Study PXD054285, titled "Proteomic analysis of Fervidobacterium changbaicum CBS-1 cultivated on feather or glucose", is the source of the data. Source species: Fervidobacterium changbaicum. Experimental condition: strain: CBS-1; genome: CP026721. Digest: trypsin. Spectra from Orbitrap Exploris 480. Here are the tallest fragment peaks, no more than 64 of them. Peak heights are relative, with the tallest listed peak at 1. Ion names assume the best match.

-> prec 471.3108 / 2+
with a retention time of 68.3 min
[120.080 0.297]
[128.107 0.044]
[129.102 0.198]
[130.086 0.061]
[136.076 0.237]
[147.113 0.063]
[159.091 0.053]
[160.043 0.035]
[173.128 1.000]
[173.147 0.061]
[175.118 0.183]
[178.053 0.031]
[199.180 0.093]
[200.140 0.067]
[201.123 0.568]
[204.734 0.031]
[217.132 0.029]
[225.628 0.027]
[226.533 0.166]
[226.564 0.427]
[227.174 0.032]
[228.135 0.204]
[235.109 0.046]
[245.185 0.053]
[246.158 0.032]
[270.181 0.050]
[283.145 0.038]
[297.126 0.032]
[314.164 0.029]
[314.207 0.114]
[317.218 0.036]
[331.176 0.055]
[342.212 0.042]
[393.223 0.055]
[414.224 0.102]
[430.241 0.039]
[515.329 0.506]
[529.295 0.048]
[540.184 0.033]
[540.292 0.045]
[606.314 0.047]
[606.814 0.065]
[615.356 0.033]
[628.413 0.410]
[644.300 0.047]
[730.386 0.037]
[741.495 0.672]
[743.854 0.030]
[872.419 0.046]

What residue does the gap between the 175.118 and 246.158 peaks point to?
Difference 71.040, in line with alanine (A) (residue mass 71.037).

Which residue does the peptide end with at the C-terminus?
The residue is arginine (R).

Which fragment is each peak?
173.128 (a_2), 741.495 (y_7), 201.123 (b_2), 515.329 (y_5), 628.413 (y_6), 175.118 (y_1), 314.207 (b_3), 199.180 (internal LL-CO), 270.181 (internal LGV), 342.212 (y_3-NH3), 227.174 (internal LL), 246.158 (y_2)

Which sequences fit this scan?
{"TVLLGVIAR": "very high, 98%"}

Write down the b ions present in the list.
b2 and b3.

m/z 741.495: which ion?
m/z 741.495 is labelled y_7, which refers to the last 7 residues (LLGVIAR), charge 1+.